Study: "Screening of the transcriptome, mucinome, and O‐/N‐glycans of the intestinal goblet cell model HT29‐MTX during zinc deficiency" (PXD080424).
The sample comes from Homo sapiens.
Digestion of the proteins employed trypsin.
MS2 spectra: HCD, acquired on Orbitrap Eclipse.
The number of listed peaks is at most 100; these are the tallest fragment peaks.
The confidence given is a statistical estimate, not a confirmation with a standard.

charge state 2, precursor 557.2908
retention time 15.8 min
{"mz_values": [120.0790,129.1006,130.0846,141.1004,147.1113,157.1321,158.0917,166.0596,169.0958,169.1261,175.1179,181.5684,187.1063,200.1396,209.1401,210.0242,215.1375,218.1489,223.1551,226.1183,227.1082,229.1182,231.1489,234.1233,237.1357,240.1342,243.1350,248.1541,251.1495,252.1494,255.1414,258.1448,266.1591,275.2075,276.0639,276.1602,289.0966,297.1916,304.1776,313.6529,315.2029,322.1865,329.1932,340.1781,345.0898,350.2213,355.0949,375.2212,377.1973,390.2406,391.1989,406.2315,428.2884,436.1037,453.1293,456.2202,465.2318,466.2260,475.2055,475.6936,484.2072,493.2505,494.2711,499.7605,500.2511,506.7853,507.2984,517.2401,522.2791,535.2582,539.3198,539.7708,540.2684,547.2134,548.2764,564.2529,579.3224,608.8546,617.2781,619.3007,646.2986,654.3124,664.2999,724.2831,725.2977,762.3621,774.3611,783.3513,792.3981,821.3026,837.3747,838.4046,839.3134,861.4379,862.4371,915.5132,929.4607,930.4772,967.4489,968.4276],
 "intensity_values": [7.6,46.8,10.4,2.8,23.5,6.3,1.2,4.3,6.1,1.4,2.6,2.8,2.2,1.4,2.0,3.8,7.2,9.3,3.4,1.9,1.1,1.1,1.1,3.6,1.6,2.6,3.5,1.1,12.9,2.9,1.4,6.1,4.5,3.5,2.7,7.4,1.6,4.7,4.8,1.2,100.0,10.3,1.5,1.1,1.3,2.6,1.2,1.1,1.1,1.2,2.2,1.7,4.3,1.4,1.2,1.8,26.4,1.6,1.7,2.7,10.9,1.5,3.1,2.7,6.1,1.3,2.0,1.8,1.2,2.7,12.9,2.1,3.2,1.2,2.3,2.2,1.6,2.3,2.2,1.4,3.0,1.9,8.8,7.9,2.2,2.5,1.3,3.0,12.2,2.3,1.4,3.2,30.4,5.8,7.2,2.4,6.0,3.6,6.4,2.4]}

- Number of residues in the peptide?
  10 residues long.

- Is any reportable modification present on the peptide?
  No modification to report.

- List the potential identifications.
  AIHKEGCVEK (almost certain)

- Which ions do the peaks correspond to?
  130.0846: y1-NH3, 147.1113: y1, 157.1321: a2, 258.1448: y2-H2O, 276.1602: y2, 304.1776: b3-H2O, 322.1865: b3, 375.2212: y3, 456.2202: y8-H2O(2+), 465.2318: y8(2+), 517.2401: y5-H2O, 535.2582: y5, 548.2764: precursor-H2O(2+), 579.3224: b5, 646.2986: y6-H2O, 664.2999: y6, 792.3981: y7, 929.4607: y8, 967.4489: b9